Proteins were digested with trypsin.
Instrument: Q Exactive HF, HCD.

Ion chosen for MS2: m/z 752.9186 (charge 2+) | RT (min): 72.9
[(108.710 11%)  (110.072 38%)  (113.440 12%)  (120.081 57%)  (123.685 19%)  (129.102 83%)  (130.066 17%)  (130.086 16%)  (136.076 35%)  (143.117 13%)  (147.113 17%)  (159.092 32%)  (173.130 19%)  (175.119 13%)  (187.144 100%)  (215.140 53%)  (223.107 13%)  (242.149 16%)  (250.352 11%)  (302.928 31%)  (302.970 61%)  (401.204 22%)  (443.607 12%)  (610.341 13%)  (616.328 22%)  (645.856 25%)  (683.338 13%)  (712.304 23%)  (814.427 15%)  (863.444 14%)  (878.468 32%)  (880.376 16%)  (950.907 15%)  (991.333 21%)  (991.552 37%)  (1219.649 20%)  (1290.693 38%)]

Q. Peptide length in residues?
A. 13 amino acid residues.

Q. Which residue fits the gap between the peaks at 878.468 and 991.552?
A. The residue mass of leucine or isoleucine (L/I) is 113.084, which matches the gap of 113.084.

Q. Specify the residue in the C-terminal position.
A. The residue is lysine (K).

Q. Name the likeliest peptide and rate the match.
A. TLADIIMEKLTEK, probability 99%

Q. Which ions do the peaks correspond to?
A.
* 129.102 = y1-18
* 130.086 = y1-17
* 147.113 = y1
* 187.144 = a2
* 215.140 = b2
* 401.204 = b4
* 610.341 = y10^2
* 645.856 = y11^2
* 878.468 = y7
* 991.552 = y8
* 1290.693 = y11

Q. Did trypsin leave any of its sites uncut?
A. Count: 1. Location: after K9.

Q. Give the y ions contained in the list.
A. y1, y7, y8, y10 and y11.

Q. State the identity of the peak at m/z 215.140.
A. Peak at m/z 215.140, assigned b2: the first 2 residues (TL), charge 1+.